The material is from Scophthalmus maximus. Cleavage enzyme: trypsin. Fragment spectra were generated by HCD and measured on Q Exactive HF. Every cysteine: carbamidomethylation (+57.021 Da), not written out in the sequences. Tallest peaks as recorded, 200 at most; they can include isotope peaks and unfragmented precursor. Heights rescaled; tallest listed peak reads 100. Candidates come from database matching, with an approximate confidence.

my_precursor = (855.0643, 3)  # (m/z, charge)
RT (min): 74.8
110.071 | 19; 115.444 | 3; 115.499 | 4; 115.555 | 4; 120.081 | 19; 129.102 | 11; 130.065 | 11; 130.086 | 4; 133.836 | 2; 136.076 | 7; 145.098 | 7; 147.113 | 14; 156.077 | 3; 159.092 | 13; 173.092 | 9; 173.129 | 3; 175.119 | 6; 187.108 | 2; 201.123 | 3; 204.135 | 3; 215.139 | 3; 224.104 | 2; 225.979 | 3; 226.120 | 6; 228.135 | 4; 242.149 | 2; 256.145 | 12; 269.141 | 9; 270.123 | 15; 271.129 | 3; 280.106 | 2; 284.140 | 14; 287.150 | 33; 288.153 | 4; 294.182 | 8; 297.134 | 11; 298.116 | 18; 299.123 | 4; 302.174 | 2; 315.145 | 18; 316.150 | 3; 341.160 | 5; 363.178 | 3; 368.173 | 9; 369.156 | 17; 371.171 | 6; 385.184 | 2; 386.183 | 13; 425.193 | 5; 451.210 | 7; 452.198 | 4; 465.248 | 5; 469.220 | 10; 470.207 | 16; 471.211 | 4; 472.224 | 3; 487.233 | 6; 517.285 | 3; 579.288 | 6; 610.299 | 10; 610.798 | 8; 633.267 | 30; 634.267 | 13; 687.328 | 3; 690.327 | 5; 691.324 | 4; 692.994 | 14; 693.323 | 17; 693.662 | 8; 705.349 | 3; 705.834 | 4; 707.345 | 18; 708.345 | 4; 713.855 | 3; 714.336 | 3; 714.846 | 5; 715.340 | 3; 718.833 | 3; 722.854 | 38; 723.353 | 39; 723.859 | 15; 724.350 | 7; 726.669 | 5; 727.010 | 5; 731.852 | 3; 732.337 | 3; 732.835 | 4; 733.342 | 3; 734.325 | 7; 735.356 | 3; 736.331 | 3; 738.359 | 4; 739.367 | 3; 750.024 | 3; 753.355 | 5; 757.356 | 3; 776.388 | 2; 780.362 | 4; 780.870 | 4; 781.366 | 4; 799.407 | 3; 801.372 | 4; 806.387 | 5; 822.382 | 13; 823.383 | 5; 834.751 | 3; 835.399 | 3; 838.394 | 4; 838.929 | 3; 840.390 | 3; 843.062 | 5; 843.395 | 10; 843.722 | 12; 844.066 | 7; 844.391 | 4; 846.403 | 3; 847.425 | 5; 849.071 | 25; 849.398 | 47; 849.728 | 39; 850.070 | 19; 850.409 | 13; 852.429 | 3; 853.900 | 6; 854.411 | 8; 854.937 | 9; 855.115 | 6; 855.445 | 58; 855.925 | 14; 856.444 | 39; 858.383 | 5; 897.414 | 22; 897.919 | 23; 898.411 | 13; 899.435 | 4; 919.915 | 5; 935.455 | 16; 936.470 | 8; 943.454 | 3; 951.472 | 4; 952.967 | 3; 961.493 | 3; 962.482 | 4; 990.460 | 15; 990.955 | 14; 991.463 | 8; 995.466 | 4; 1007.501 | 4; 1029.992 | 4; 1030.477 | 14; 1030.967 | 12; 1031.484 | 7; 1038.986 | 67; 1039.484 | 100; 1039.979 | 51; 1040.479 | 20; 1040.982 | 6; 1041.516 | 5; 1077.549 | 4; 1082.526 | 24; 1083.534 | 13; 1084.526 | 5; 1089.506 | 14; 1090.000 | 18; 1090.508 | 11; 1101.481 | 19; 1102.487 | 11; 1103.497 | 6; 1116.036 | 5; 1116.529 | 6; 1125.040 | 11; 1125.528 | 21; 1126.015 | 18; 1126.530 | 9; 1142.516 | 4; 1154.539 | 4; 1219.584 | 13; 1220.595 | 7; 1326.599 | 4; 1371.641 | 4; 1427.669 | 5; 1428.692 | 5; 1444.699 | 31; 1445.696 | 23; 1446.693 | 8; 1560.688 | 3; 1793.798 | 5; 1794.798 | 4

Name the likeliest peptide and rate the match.
QWATPWSFDPQHFLDQNGNFK
Certainty: 99%

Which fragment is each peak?
110.071 -> immonium H, 120.081 -> immonium F, 129.102 -> y1-H2O+, 130.086 -> y1-NH3+, 145.098 -> internal-AT-CO, 147.113 -> y1+, 159.092 -> immonium W, 173.092 -> internal-AT, 226.120 -> internal-PQ, 256.145 -> internal-PW-CO, 284.140 -> internal-PW, 287.150 -> a2+, 288.153 -> a2+ iso1, 294.182 -> y2+, 297.134 -> b2-H2O+, 298.116 -> b2-NH3+, 299.123 -> b2-NH3+ iso1, 315.145 -> b2+, 316.150 -> b2+ iso1, 363.178 -> internal-PQH, 368.173 -> b3-H2O+, 369.156 -> b3-NH3+, 371.171 -> internal-PWS, 386.183 -> b3+, 465.248 -> y4+, 469.220 -> b4-H2O+, 470.207 -> b4-NH3+, 471.211 -> b4-NH3+ iso1, 487.233 -> b4+, 579.288 -> y5+, 610.299 -> y10++, 610.798 -> y10++ iso1, 633.267 -> internal-PWSFD, 634.267 -> internal-PWSFD iso1, 690.327 -> y6-NH3+, 691.324 -> y6-NH3+ iso1, 707.345 -> y6+, 708.345 -> y6+ iso1, 713.855 -> y12-H2O++, 714.336 -> y12-NH3++, 722.854 -> y12++, 723.353 -> y12++ iso1, 723.859 -> y12++ iso2, 726.669 -> y18+++, 727.010 -> y18+++ iso1, 732.337 -> b12-H2O++, 732.835 -> b12-H2O++ iso1, 733.342 -> b12-H2O++ iso2, 738.359 -> internal-PQHFLD, 739.367 -> internal-PQHFLD iso1, 780.362 -> y13++, 822.382 -> y7+, 823.383 -> y7+ iso1, 849.071 -> parent-H2O+++, 849.398 -> parent-NH3+++, 849.728 -> parent-NH3+++ iso1, 850.070 -> parent-NH3+++ iso2, 850.409 -> parent-NH3+++ iso3, 897.414 -> y15++, 897.919 -> y15++ iso1, 919.915 -> b15-H2O++, 935.455 -> y8+, 990.460 -> y16++, 990.955 -> y16++ iso1, 991.463 -> y16++ iso2, 1029.992 -> y17-H2O++, 1030.477 -> y17-NH3++, 1038.986 -> y17++, 1039.484 -> y17++ iso1, 1039.979 -> y17++ iso2, 1040.479 -> y17++ iso3, 1082.526 -> y9+, 1083.534 -> y9+ iso1, 1089.506 -> y18++, 1090.000 -> y18++ iso1, 1090.508 -> y18++ iso2, 1101.481 -> b9-H2O+, 1102.487 -> b9-H2O+ iso1, 1103.497 -> b9-H2O+ iso2, 1116.036 -> y19-H2O++, 1116.529 -> y19-H2O++ iso1, 1125.040 -> y19++, 1219.584 -> y10+, 1220.595 -> y10+ iso1, 1326.599 -> b11-H2O+, 1427.669 -> y12-NH3+, 1444.699 -> y12+, 1445.696 -> y12+ iso1, 1446.693 -> y12+ iso2, 1793.798 -> y15+, 1794.798 -> y15+ iso1